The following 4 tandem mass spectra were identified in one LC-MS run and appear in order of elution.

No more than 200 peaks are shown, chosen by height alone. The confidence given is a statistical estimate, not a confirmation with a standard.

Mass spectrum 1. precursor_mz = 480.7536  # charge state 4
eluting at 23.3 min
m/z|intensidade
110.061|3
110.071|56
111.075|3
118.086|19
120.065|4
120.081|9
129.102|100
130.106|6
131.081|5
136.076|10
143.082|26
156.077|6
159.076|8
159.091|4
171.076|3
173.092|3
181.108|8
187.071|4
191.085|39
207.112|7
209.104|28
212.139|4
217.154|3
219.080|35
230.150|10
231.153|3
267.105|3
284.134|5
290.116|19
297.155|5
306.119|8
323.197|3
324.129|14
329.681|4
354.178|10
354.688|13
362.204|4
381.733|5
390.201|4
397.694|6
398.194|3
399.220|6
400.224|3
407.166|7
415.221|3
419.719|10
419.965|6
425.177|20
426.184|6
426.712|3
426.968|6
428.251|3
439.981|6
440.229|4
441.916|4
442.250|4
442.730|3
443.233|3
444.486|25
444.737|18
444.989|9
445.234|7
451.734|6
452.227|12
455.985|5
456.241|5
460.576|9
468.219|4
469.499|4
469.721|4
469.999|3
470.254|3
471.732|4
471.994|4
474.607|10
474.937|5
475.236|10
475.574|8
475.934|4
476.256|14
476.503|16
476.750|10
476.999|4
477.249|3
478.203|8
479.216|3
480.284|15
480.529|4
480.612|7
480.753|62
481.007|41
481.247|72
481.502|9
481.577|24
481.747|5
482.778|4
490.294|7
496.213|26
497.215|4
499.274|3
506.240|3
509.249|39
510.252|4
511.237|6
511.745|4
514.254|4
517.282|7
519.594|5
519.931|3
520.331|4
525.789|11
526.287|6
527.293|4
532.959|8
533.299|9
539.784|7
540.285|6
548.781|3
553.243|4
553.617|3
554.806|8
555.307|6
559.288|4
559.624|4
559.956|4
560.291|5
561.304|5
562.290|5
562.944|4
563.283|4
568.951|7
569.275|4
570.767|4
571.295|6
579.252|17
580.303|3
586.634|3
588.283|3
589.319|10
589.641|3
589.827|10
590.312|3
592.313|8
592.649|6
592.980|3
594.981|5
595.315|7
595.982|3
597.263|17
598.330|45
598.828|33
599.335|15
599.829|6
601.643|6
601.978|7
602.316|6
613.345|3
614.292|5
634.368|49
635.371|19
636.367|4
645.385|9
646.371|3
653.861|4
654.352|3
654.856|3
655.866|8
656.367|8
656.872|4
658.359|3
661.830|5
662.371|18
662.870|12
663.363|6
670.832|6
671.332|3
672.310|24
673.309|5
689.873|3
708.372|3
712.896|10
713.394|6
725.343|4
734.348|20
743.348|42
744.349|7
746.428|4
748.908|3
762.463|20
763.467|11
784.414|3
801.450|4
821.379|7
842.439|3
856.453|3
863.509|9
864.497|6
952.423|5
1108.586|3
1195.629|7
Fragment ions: y1 = 118.086; y2 = 217.154; y4 = 520.331; y5 = 634.368; y6 = 762.463; y6(2+) = 381.733; y7 = 863.509; y8(2+) = 482.778; y10(2+) = 554.806; y11 = 1195.629; y11(2+) = 598.330; y11(3+) = 399.220; y12(2+) = 662.371; y12(3+) = 441.916; y13(2+) = 712.896; y14(3+) = 499.274; y15(3+) = 532.959; y16(2+) = 856.453; y16(3+) = 571.295; y17(3+) = 594.981; b2 = 209.104; b3 = 324.129; b4 = 425.177; b5 = 496.213; b6 = 597.263; b15(3+) = 519.594; b17(3+) = 601.643; y11-H2O(2+) = 589.319; y12-NH3(2+) = 653.861; b3-H2O = 306.119; b4-H2O = 407.166; b5-H2O = 478.203; b6-H2O = 579.252; b7-H2O(2+) = 354.178; b8-H2O(2+) = 397.694; b10-H2O(2+) = 469.721; b12-H2O(2+) = 570.767; a2 = 181.108; a5 = 468.219; prec-H2O(4+) = 476.256; prec-NH3(4+) = 476.503; prec(4+) = 480.753; immonium H = 110.071; immonium F = 120.081; immonium H M+1 = 111.075; b8-H2O(2+) M+1 = 398.194; b4 M+1 = 426.184; y12(3+) M+1 = 442.250; prec-NH3(4+) M+1 = 476.750; prec-NH3(4+) M+2 = 476.999; prec-NH3(4+) M+3 = 477.249; prec(4+) M+1 = 481.007; b5 M+1 = 497.215; b15(3+) M+1 = 519.931; y10(2+) M+1 = 555.307; y17(3+) M+1 = 595.315; y11(2+) M+1 = 598.828; y11(2+) M+2 = 599.335; b17(3+) M+1 = 601.978; b17(3+) M+2 = 602.316; y5 M+1 = 635.371; y12(2+) M+1 = 662.870; y13(2+) M+1 = 713.394; y6 M+1 = 763.467
Match: HADTATKSGSTTKNRFVV
Conf.: 99%
Explained intensity: 41%
Bond coverage: 16 of 17
From protein: Eukaryotic translation initiation factor 4E (EIF4E, P06730)
Neutral mass: 1918.985 Da

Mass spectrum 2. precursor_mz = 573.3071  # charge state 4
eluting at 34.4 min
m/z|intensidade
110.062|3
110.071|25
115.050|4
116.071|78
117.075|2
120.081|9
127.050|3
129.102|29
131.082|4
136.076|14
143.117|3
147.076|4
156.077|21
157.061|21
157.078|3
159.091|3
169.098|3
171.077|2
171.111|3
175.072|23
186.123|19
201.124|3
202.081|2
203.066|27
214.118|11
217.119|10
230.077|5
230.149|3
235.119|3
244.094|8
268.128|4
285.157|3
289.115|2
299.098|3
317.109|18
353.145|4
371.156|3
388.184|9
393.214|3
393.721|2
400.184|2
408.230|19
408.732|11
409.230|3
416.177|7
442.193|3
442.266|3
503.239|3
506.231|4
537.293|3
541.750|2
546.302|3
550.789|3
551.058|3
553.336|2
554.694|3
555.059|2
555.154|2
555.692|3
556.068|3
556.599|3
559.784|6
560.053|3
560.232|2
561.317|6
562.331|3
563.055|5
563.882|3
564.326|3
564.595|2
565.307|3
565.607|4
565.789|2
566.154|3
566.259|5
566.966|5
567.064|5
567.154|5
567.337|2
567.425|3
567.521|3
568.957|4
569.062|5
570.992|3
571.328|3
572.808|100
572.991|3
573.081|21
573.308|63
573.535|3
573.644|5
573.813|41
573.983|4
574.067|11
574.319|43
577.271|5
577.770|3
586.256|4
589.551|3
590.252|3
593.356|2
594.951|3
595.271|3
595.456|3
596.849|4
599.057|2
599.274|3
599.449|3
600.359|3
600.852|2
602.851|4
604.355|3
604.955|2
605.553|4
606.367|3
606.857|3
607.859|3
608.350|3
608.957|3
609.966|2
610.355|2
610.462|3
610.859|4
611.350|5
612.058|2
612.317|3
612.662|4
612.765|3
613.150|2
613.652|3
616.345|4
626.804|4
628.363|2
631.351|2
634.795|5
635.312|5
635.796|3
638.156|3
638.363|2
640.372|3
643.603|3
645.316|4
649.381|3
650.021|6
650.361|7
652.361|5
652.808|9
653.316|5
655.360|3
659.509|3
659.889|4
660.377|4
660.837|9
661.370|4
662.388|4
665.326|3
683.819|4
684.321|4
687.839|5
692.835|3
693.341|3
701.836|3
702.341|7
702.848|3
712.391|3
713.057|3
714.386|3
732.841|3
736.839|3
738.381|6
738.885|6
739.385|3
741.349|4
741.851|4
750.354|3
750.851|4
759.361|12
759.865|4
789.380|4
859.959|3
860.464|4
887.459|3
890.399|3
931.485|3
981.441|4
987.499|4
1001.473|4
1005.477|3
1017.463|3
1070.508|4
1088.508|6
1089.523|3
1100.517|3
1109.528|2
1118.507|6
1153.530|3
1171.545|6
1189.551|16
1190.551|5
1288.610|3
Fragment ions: y1 = 156.077; y6(2+) = 408.230; y8 = 987.499; y10(2+) = 612.317; y11(2+) = 660.837; y15(2+) = 859.959; y16(3+) = 616.345; y17(3+) = 650.021; b3 = 244.094; b8 = 714.386; b13(2+) = 652.361; b15(2+) = 738.381; b20(3+) = 712.391; prec(4+) = 573.308; immonium H = 110.071; immonium Y = 136.076; y1 M+1 = 157.078; y6(2+) M+1 = 408.732; y6(2+) M+2 = 409.230; y17(3+) M+1 = 650.361; b15(2+) M+1 = 738.885; b15(2+) M+2 = 739.385; y15(2+) M+1 = 860.464
Match: GDAVTKAAKQPHVGDYRQLVH
Conf.: 90%
Explained intensity: 18%
Bond coverage: 10 of 20
From protein: Proteasome activator complex subunit 1 (PSME1, Q06323)
Neutral mass: 2289.199 Da

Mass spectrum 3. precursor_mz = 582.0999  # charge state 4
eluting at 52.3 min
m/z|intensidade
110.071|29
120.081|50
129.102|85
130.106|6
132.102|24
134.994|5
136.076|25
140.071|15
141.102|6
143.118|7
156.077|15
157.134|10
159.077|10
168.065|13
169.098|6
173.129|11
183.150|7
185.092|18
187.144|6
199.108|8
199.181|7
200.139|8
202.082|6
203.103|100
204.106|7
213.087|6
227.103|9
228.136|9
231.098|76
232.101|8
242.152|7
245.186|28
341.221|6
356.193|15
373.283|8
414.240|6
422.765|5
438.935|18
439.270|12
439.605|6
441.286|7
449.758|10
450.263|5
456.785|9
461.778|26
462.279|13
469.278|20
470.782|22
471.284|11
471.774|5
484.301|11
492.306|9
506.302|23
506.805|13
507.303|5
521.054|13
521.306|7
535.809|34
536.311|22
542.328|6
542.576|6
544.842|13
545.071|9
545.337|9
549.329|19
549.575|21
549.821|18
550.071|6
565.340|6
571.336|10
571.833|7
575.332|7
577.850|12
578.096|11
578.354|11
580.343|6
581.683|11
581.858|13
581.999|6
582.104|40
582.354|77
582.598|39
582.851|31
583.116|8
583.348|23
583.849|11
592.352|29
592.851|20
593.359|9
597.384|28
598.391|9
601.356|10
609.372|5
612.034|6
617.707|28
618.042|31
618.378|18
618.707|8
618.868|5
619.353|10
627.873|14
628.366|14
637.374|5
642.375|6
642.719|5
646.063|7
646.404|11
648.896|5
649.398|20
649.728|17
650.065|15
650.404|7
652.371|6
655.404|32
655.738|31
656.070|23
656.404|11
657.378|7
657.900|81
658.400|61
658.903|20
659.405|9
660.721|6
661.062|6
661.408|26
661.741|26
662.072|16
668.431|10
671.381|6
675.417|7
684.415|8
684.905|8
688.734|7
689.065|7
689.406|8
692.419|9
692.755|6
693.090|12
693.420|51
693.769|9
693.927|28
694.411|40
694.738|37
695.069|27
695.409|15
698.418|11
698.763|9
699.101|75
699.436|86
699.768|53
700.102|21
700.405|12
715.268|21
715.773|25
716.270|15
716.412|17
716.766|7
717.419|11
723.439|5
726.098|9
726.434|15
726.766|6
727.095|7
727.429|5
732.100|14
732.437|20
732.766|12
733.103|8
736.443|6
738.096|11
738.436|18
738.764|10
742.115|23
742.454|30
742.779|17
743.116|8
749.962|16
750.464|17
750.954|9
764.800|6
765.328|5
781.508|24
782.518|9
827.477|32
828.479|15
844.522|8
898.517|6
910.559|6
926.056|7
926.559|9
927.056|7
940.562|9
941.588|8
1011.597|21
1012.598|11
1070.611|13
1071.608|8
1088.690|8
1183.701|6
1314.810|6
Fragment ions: y1 = 132.102; y2 = 245.186; y3 = 373.283; y3(2+) = 187.144; y9 = 1088.690; y10(2+) = 609.372; y11(2+) = 657.900; y11(3+) = 438.935; y12(2+) = 693.420; y13(2+) = 749.962; y18(3+) = 661.408; y19(3+) = 699.101; y20(3+) = 742.115; b2 = 231.098; b8 = 827.477; b8(2+) = 414.240; b9 = 940.562; b9(2+) = 470.782; b10 = 1011.597; b10(2+) = 506.302; b12(2+) = 619.353; b19(3+) = 694.411; b20(3+) = 732.100; y11-H2O(2+) = 648.896; y12-H2O(2+) = 684.415; y12-NH3(2+) = 684.905; b2-H2O = 213.087; b9-H2O(2+) = 461.778; a2 = 203.103; prec-NH3(4+) = 577.850; prec(4+) = 582.104; internal-AP-CO = 141.102; internal-AP = 169.098; internal-PE-CO = 199.108; internal-AK = 200.139; internal-PE = 227.103; immonium F = 120.081; a2 M+1 = 204.106; b2 M+1 = 232.101; y11(3+) M+1 = 439.270; y11(3+) M+2 = 439.605; b9-H2O(2+) M+1 = 462.279; b9(2+) M+1 = 471.284; b10(2+) M+1 = 506.805; b10(2+) M+2 = 507.303; prec-NH3(4+) M+1 = 578.096; prec(4+) M+1 = 582.354; y11(2+) M+1 = 658.400; y11(2+) M+2 = 658.903; y11(2+) M+3 = 659.405; y18(3+) M+1 = 661.741; y18(3+) M+2 = 662.072; y12(2+) M+1 = 693.927; y19(3+) M+1 = 699.436; y19(3+) M+2 = 699.768; y19(3+) M+3 = 700.102; b20(3+) M+1 = 732.437; b20(3+) M+2 = 732.766; b20(3+) M+3 = 733.103; y20(3+) M+1 = 742.454; y13(2+) M+1 = 750.464; b8 M+1 = 828.479; b10 M+1 = 1012.598
Match: TELGRAAKLAPEFAKRNVKLI
Conf.: 99%
Explained intensity: 46%
Bond coverage: 11 of 20
From protein: Peroxiredoxin-6 (PRDX6, P30041)
Neutral mass: 2324.370 Da

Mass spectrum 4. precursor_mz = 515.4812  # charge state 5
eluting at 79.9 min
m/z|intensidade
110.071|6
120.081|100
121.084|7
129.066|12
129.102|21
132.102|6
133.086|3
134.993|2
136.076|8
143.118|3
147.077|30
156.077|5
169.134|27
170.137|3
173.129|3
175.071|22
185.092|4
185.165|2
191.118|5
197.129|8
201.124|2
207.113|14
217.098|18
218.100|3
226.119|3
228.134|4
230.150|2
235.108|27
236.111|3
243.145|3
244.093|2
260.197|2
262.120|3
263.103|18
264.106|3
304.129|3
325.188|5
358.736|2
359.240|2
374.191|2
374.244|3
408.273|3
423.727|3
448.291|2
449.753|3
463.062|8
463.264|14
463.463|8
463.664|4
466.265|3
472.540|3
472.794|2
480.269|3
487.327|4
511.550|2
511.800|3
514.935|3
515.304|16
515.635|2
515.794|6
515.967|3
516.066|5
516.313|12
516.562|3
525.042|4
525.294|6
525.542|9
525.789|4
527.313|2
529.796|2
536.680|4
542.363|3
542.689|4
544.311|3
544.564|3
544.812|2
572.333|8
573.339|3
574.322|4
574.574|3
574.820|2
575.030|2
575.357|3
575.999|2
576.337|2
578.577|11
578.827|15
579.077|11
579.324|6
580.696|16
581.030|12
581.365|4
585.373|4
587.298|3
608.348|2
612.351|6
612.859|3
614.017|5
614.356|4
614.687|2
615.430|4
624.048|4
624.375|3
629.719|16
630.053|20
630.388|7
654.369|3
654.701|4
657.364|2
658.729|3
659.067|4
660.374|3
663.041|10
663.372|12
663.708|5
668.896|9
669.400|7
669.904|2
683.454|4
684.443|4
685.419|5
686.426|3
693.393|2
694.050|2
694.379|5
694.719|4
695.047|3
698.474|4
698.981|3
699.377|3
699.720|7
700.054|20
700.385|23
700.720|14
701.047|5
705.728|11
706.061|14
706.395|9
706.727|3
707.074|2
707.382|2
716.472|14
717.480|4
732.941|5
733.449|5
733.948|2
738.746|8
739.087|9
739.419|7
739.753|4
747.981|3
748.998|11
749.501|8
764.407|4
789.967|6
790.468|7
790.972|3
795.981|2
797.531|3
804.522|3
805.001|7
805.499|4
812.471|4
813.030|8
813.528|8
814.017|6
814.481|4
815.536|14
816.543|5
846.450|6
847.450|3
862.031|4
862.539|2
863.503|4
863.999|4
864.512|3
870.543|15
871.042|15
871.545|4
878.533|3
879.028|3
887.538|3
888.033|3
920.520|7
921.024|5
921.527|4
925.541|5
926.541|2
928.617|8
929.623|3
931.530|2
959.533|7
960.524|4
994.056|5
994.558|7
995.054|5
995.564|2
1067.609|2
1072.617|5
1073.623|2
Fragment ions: y1 = 156.077; y4 = 572.333; y5 = 685.419; y9 = 1067.609; y10(2+) = 612.351; y11(2+) = 668.896; y12(2+) = 732.941; y13(2+) = 789.967; y14(2+) = 863.503; y14(3+) = 575.999; y15(2+) = 920.520; y15(3+) = 614.017; y16(2+) = 994.056; y16(3+) = 663.041; y17(3+) = 705.728; y18(3+) = 738.746; y19(5+) = 463.062; b2 = 263.103; y9-H2O(2+) = 525.294; y9-NH3(2+) = 525.789; y11-NH3(2+) = 660.374; a2 = 235.108; internal-PVQ = 325.188; immonium H = 110.071; immonium F = 120.081; immonium F M+1 = 121.084; a2 M+1 = 236.111; b2 M+1 = 264.106; y19(5+) M+1 = 463.264; y19(5+) M+2 = 463.463; y19(5+) M+3 = 463.664; y4 M+1 = 573.339; y14(3+) M+1 = 576.337; y15(3+) M+1 = 614.356; y15(3+) M+2 = 614.687; y16(3+) M+1 = 663.372; y16(3+) M+2 = 663.708; y11(2+) M+1 = 669.400; y11(2+) M+2 = 669.904; y5 M+1 = 686.426; y17(3+) M+1 = 706.061; y17(3+) M+2 = 706.395; y17(3+) M+3 = 706.727; y12(2+) M+1 = 733.449; y12(2+) M+2 = 733.948; y18(3+) M+1 = 739.087; y18(3+) M+2 = 739.419; y18(3+) M+3 = 739.753; y13(2+) M+1 = 790.468; y13(2+) M+2 = 790.972; y14(2+) M+1 = 863.999; y15(2+) M+1 = 921.024; y15(2+) M+2 = 921.527; y16(2+) M+1 = 994.558; y16(2+) M+2 = 995.054; y16(2+) M+3 = 995.564
Match: FDPVQFNFNKIRPGEVLFRLH
Conf.: 99%
Explained intensity: 35%
Bond coverage: 14 of 20
From protein: GDP-D-glucose phosphorylase 1 (GDPGP1, Q6ZNW5)
Neutral mass: 2572.370 Da

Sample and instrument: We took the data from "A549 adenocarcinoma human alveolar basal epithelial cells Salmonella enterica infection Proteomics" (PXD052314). The study covers Escherichia coli and Homo sapiens. Sample details: strain: A549; material: cells. Note that the peptides were measured with no protease digestion. Fragmentation by HCD; spectra measured on Orbitrap Exploris 480.